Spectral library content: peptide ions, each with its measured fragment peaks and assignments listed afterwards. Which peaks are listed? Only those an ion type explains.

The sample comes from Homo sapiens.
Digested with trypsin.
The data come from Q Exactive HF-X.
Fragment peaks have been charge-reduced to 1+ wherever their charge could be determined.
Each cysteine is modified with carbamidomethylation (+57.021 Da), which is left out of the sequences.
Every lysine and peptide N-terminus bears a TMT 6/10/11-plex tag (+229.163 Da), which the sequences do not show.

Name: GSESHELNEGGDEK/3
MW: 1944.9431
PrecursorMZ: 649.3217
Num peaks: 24
102.055 7 E immonium
110.072 68 H immonium
230.171 34 tag ion
376.277 19 y1
475.273 4 a3
487.309 5 y2-H2O
503.268 23 b3
505.320 27 y2
562.306 8 a4
572.289 12 b4-H2O
590.300 67 b4
620.346 4 y3
677.368 4 y4
699.364 82 a5
709.348 21 b5-H2O
727.359 93 b5
734.390 33 y5
845.423 8 y6-H2O
856.402 100 b6
863.433 12 y6
969.486 12 b7
977.478 7 y7
1083.527 11 b8
1090.561 7 y8
Certainty: very high

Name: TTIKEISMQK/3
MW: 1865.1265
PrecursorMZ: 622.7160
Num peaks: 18
230.171 70 tag ion
331.219 5 b1
376.277 15 y1
432.267 5 b2
504.335 6 y2
635.376 4 y3
722.409 12 y4
835.492 7 y5
902.608 6 b4
964.537 5 y6
1003.659 6 a5
1031.653 21 b5
1116.743 6 a6
1144.737 6 b6
1231.770 10 b7
1321.792 4 y7
1535.931 6 y9
1866.140 100 p
Certainty: very high

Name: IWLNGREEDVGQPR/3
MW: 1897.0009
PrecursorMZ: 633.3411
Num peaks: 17
101.071 10 Q immonium
102.055 10 E immonium
112.087 11 R-NH3 immonium
158.093 12 y1-NH3
159.092 21 W immonium
175.119 25 y1
230.171 100 tag ion
255.146 53 y2-NH3
272.173 26 y2
315.260 23 a1
343.255 37 b1
457.253 19 y4
529.335 30 b2
556.322 66 y5
642.420 18 b3
1239.576 11 y11-NH3
1498.791 16 b11
Certainty: very high

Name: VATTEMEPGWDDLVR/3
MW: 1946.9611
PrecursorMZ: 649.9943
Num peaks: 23
102.055 50 E immonium
104.053 38 M immonium
155.082 16 internal PG
159.092 32 W immonium
175.120 49 y1
230.171 88 tag ion
301.245 16 a1
329.240 33 b1
387.273 37 y3
400.277 25 b2
456.189 14 internal PGWD
501.325 23 b3
502.300 30 y4
584.363 20 b4-H2O
602.373 28 b4
617.328 19 y5
703.422 22 a5
713.405 13 b5-H2O
731.417 100 b5
803.408 16 y6
860.430 45 y7
862.458 22 b6
957.483 73 y8
Certainty: very high